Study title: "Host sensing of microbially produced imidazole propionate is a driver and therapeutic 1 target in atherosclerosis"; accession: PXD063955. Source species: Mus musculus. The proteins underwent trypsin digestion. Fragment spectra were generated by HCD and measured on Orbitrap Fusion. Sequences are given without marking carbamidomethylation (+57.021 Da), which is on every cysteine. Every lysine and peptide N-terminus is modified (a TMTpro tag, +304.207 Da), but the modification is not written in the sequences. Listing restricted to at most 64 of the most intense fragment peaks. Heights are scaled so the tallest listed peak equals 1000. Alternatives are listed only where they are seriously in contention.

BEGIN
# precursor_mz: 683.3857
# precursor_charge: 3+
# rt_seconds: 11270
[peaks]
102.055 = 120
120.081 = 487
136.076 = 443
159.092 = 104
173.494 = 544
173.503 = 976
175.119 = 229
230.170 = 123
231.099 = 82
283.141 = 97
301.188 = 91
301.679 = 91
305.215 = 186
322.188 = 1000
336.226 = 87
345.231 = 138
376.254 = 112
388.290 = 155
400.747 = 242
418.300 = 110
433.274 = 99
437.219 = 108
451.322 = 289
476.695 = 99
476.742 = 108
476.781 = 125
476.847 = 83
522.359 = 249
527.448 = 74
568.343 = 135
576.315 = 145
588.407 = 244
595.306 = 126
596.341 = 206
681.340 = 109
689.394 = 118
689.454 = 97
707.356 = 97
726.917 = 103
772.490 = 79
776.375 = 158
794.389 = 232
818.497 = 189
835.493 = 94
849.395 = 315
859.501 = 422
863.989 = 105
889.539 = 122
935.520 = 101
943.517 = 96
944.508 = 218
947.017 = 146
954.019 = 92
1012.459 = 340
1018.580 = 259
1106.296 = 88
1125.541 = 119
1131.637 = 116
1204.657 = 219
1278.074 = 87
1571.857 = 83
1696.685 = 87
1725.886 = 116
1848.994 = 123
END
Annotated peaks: 175.119: y1, 322.188: y2, 437.219: y3, 681.340: y5, 726.917: y9(2+), 376.254: b1, 433.274: b2, 596.341: b3, 935.520: b6, 863.989: b10(2+), 568.343: a3, 772.490: internal PLEK, 102.055: E immonium, 120.081: F immonium, 136.076: Y immonium, 305.215: intact tag
Assignment: AGYPLEKPFDFR (99%)
Molecular formula: C85[13C]14H148N18[15N]4O24
Precursor error: -1.7 ppm
Backbone bonds with an ion: 8 of 11
Protein: Sphingosine-1-phosphate lyase 1 (Sgpl1, Q8R0X7)
Taxon: Mus musculus
Measured neutral mass: 2047.135 Da